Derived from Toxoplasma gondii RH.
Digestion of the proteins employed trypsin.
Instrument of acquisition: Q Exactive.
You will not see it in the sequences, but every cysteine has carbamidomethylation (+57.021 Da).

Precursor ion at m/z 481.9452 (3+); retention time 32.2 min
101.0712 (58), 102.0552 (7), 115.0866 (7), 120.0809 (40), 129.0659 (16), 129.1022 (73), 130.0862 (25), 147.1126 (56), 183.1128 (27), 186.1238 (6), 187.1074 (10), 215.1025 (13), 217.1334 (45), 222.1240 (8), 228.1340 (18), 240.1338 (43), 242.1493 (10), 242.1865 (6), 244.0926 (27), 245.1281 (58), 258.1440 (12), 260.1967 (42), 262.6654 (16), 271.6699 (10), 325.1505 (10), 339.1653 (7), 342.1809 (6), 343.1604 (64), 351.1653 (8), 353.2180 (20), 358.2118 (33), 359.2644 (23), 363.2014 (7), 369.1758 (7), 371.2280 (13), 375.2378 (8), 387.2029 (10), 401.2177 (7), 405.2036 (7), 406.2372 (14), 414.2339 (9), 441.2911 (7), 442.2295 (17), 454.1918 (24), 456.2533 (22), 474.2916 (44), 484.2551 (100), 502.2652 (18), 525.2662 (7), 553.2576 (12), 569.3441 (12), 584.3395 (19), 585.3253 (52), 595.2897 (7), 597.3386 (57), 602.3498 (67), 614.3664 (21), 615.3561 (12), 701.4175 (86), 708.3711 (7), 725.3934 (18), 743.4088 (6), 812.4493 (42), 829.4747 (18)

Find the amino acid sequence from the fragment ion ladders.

Precursor: m/z 481.9452; charge: 3+; neutral mass: 1442.814 Da.

From the C-terminus, the y series, with water plus one proton (19.018) as its origin:
y1 147.1126: +128.0948 = K
y2 260.1967: +113.0841 = L/I
y3 359.2644: +99.0677 = V
y4 474.2916: +115.0272 = D
y5 602.3498: +128.0582 = Q
y6 701.4175: +99.0677 = V
y7 829.4747: +128.0572 = Q
The whole peptide (MH+) lies 614.35 above the last y ion, matching an open gap

b ladder, read from the N-terminal end, beginning with a proton (1.007):
b2 258.1440: +257.1367 = a mass that would fit E + K, or R + T
b4 502.2652: +244.1212 = a mass that would fit F + P, or L/I + M
b6 743.4088: +241.1436 = a mass that would fit L/I + Q

Joining the ladders at b 502.2652 and y 829.4747: 113.09 = L/I

Reading, N- to C-terminus: [gap 257.1367][gap 244.1212]LQVQDVLK (unresolved stretches are given as masses). Mass does not tell L from I, so L stands for either.

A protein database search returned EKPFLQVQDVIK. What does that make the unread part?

The gap of 257.1367 is EK, calculated 257.138.
The gap of 244.1212 is PF, calculated 244.121.
Calculated mass 1442.813 Da; observed 1442.814 Da.

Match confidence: 99%
Matched peaks:
mz,ion
101.0712,imm(Q)
102.0552,a1
120.0809,imm(F)
129.1022,y1-H2O
130.0862,y1-NH3
147.1126,y1
187.1074,DV-CO internal
215.1025,DV internal
217.1334,PF-CO internal
228.1340,QV internal
240.1338,b2-H2O
242.1493,LQ internal
242.1865,y2-H2O
244.0926,QD internal
245.1281,PF internal
258.1440,b2
260.1967,y2
343.1604,VQD internal
358.2118,PFL internal
359.2644,y3
363.2014,b6-H2O++
406.2372,y7-H2O++
442.2295,VQDV internal
474.2916,y4
484.2551,b4-H2O
502.2652,b4
584.3395,y5-H2O
585.3253,y5-NH3
597.3386,b5-H2O
602.3498,y5
701.4175,y6
725.3934,b6-H2O
743.4088,b6
812.4493,y7-NH3
829.4747,y7